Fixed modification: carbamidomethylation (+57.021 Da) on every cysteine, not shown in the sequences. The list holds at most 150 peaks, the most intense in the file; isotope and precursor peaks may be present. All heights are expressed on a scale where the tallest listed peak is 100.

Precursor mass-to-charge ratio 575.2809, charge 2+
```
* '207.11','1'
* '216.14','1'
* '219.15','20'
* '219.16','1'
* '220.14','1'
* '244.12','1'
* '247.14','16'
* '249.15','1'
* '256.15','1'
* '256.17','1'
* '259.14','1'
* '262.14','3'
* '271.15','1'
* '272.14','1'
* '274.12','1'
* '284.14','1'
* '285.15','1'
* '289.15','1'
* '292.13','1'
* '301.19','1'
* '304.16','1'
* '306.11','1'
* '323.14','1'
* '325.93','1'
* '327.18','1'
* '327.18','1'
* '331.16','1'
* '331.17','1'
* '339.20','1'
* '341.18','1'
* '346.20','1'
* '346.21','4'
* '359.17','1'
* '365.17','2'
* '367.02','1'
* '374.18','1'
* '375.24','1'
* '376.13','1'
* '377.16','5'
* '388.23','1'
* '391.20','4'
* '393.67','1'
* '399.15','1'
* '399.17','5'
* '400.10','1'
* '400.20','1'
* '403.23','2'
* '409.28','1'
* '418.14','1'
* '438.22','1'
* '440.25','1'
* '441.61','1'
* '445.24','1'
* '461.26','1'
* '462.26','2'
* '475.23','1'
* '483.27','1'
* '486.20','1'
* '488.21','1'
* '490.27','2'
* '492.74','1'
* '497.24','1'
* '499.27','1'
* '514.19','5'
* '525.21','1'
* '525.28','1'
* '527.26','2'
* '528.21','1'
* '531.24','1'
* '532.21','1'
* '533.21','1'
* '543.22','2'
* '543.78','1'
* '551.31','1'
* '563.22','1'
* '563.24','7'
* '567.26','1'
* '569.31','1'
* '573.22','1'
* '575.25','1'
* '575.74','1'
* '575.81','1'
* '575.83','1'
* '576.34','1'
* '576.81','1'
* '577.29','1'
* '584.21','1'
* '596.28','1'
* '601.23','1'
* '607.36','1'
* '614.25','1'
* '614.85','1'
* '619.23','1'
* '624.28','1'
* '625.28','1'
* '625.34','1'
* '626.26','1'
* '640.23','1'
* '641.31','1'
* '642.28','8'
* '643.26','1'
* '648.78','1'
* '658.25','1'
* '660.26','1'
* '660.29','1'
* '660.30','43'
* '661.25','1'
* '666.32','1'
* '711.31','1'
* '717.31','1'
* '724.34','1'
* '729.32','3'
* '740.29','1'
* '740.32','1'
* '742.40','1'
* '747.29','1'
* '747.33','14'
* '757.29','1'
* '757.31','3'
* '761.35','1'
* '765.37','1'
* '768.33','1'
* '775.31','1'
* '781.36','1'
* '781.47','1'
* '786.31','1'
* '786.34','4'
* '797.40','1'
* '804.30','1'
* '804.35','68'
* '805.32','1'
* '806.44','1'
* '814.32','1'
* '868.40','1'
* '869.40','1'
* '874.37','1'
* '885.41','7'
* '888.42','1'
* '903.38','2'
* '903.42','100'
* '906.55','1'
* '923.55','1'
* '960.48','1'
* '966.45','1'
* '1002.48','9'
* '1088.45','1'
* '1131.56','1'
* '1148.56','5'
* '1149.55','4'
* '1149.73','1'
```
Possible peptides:
* FVVGSPWDDK, probability 0.99
PTMs: none | Molecular formula: C54H76N12O16 | Calculated mass: 1148.5502 Da | Intensity explained: 78% | Protein: Tetratricopeptide TPR_2 repeat protein (Amuc_0025, B2UL83) | Position in protein: 252-261 | Taxon: Akkermansia muciniphila
Peak labels: 262.14 -> y2 +DK, 377.16 -> y3 +D, 563.24 -> y4 +W, 660.30 -> y5 +P, 747.33 -> y6 +S, 804.35 -> y7 +G, 903.42 -> y8 +V, 1002.48 -> y9 +V, 247.14 -> b2 +FV, 346.21 -> b3 +V, 403.23 -> b4 +G, 490.27 -> b5 +S, 888.42 -> b8 +PWD, 642.28 -> y5-H2O, 729.32 -> y6-H2O, 365.17 -> y6-H2O²⁺, 786.34 -> y7-H2O, 885.41 -> y8-H2O, 492.74 -> y9-H2O²⁺, 569.31 -> b6-H2O, 219.15 -> a2, 375.24 -> a4, 1149.55 -> prec, 341.18 -> internal VGSP, 399.17 -> internal PWD, 514.19 -> internal PWDD

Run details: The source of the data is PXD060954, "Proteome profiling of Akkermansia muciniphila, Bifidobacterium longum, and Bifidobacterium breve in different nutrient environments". The sample is from Akkermansia muciniphila ATCC BAA-835. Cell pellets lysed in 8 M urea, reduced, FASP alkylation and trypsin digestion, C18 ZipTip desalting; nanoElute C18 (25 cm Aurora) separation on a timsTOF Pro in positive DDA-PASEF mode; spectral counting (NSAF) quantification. Sample details: strain: ATCC BAA-835; treatment: monoculture; medium: BHI base medium; material: cell pellet; time: 24 h. Digestion of the proteins employed trypsin. Measured on timsTOF Pro.